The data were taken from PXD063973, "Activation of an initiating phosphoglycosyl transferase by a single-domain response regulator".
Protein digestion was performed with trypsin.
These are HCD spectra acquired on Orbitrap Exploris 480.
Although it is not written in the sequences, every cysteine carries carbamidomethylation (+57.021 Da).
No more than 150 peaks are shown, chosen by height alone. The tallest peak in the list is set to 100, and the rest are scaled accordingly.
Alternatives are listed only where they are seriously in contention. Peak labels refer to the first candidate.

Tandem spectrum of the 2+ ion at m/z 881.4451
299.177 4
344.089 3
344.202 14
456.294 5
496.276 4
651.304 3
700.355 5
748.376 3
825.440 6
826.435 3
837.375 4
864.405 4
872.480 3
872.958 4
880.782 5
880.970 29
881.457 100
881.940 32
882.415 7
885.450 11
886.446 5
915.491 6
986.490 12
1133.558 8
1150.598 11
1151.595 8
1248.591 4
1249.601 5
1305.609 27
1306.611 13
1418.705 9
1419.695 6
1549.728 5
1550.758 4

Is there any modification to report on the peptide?
No reportable modification.

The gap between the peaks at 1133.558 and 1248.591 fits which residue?
Here the gap is 115.033, a match for aspartate (D) with its residue mass of 115.027.

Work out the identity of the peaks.
- 456.29: y4
- 700.36: y6
- 885.45: y8
- 986.49: y9
- 1133.56: y10
- 1248.59: y11
- 1305.61: y12
- 1418.71: y13
- 1549.73: y14
- 344.20: b3
- 886.45: y8 isotope
- 1249.60: y11 isotope
- 1306.61: y12 isotope

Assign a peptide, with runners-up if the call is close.
VLMLGDFTGQEDARPL - high

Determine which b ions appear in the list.
b3.

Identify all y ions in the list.
y4, y6, y8, y9, y10, y11, y12, y13 and y14.

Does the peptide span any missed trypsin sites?
No site was missed.